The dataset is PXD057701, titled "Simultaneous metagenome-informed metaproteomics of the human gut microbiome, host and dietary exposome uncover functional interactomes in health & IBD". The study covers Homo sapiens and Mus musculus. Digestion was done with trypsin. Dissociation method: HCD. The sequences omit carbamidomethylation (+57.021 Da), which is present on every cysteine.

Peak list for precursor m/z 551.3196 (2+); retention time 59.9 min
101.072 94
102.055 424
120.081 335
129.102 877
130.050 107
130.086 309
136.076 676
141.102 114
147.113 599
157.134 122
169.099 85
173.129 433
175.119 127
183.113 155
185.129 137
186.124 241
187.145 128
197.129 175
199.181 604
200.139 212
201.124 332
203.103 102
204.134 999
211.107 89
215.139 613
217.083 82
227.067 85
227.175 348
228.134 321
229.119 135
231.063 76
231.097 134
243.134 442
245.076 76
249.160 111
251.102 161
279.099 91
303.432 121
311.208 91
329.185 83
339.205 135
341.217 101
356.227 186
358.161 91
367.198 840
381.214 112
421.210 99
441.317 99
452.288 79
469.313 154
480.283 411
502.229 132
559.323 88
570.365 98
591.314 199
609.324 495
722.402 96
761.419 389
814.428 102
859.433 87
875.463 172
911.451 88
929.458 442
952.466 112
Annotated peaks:
* 147.113 = y1
* 204.134 = y2
* 367.198 = y3
* 480.283 = y4
* 761.419 = y7
* 381.214 = y7++
* 875.463 = y8
* 227.175 = b2
* 341.217 = b3
* 129.102 = y1-H2O
* 130.086 = y1-NH3
* 186.124 = y2-H2O
* 199.181 = a2
* 421.210 = int(SLYG)
* 136.076 = immonium Y
Suggested sequence: ILNPPSLYGK
ID confidence: 99%
Alternatives: n/a
Elemental formula: C52H84N12O14
Calculated mass: 1100.6230 Da
Error: +1.5 ppm
Matched intensity: 44%
Bonds covered: 6 of 9
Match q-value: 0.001
Precursor neutral mass: 1100.625 Da
Order not shown by the fragments: P4-S6